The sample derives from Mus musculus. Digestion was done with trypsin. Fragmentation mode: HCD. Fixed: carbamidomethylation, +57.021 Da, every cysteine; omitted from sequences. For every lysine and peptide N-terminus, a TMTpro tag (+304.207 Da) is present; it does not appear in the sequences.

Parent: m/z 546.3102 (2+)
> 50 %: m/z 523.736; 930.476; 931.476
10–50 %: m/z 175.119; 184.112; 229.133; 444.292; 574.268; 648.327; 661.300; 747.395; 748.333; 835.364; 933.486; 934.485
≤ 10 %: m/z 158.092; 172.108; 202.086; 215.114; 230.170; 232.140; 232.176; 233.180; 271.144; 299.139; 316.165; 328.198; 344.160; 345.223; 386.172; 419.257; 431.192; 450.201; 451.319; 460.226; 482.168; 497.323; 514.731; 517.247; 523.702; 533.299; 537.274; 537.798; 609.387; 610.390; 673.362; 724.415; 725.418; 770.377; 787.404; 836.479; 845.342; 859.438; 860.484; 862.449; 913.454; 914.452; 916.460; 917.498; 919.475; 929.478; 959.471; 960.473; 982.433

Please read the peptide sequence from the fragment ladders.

Precursor (2+) at m/z 546.3102: neutral mass 1090.606 Da.

Series: y; read from: C-terminus; start: water plus a proton (19.018):
y1 175.119: +156.101 = R
y2 232.140: +57.021 = G
y3 345.223: +113.083 = L/I
y4 444.292: +99.069 = V
y6 673.362: +229.070 = maybe D + N; order not shown
Last y ion to whole peptide (MH+): 418.25 = N with the terminal +304.21

Series: b; read from: N-terminus; start: a proton (1.007):
b1 419.257: +418.250 = N with the terminal +304.21
b2 533.299: +114.042 = N
b3 648.327: +115.028 = D
b4 747.395: +99.068 = V
b5 860.484: +113.089 = L/I
b6 917.498: +57.014 = G
Last b -> MH+ - H2O (whole peptide): 156.10 = R

The match is the peptide NNDVIGR. Its calculated mass is 1090.606 Da. The mass differences alone cannot distinguish L from I.

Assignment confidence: near certain
Ions assigned:
158.092,y1-NH3
175.119,y1
215.114,y2-NH3
232.140,y2
328.198,y3-NH3
345.223,y3
419.257,b1
444.292,y4
533.299,b2
537.798,precursor-NH3²⁺
648.327,b3
673.362,y6
747.395,b4
860.484,b5
917.498,b6